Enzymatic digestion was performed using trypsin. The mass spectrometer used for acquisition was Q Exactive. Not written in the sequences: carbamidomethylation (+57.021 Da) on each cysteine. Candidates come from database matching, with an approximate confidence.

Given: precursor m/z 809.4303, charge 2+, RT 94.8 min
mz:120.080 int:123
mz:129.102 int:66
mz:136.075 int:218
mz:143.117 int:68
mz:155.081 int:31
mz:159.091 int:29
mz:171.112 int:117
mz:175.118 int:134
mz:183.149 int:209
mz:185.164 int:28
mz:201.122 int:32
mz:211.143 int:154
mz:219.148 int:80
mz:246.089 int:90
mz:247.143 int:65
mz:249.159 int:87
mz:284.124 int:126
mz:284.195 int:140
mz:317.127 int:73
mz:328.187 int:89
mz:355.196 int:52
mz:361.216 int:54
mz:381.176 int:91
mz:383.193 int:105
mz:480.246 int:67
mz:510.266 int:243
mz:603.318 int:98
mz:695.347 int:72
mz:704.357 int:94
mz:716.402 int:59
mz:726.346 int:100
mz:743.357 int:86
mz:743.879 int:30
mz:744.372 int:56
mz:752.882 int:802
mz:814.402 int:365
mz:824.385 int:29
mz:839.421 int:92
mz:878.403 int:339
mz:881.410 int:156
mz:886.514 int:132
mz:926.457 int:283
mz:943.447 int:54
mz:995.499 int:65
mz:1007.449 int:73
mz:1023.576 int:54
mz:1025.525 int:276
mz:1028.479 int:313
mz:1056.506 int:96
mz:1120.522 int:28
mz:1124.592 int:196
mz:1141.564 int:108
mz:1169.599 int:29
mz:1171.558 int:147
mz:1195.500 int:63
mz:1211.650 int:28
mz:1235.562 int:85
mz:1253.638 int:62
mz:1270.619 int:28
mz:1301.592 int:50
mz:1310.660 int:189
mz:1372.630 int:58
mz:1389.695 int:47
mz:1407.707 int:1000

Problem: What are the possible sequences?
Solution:
1. LPPGEVVSLTDYATR: confident

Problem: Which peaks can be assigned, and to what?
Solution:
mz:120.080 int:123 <?>
mz:129.102 int:66 <?>
mz:136.075 int:218 <immonium Y>
mz:143.117 int:68 <?>
mz:155.081 int:31 <internal PG>
mz:159.091 int:29 <?>
mz:171.112 int:117 <?>
mz:175.118 int:134 <y1>
mz:183.149 int:209 <a2>
mz:185.164 int:28 <?>
mz:201.122 int:32 <internal SL>
mz:211.143 int:154 <b2>
mz:219.148 int:80 <?>
mz:246.089 int:90 <?>
mz:247.143 int:65 <?>
mz:249.159 int:87 <?>
mz:284.124 int:126 <internal PGE>
mz:284.195 int:140 <?>
mz:317.127 int:73 <?>
mz:328.187 int:89 <internal EVV>
mz:355.196 int:52 <?>
mz:361.216 int:54 <?>
mz:381.176 int:91 <internal PPGE>
mz:383.193 int:105 <internal PGEV>
mz:480.246 int:67 <internal PPGEV>
mz:510.266 int:243 <y4>
mz:603.318 int:98 <?>
mz:695.347 int:72 <y13-H2O^2>
mz:704.357 int:94 <y13^2>
mz:716.402 int:59 <?>
mz:726.346 int:100 <y6>
mz:743.357 int:86 <?>
mz:743.879 int:30 <y14-H2O^2>
mz:744.372 int:56 <y14-NH3^2>
mz:752.882 int:802 <y14^2>
mz:814.402 int:365 <?>
mz:824.385 int:29 <?>
mz:839.421 int:92 <y7>
mz:878.403 int:339 <?>
mz:881.410 int:156 <?>
mz:886.514 int:132 <?>
mz:926.457 int:283 <y8>
mz:943.447 int:54 <?>
mz:995.499 int:65 <?>
mz:1007.449 int:73 <?>
mz:1023.576 int:54 <?>
mz:1025.525 int:276 <y9>
mz:1028.479 int:313 <?>
mz:1056.506 int:96 <?>
mz:1120.522 int:28 <?>
mz:1124.592 int:196 <y10>
mz:1141.564 int:108 <?>
mz:1169.599 int:29 <?>
mz:1171.558 int:147 <?>
mz:1195.500 int:63 <?>
mz:1211.650 int:28 <?>
mz:1235.562 int:85 <?>
mz:1253.638 int:62 <y11>
mz:1270.619 int:28 <?>
mz:1301.592 int:50 <?>
mz:1310.660 int:189 <y12>
mz:1372.630 int:58 <?>
mz:1389.695 int:47 <y13-H2O>
mz:1407.707 int:1000 <y13>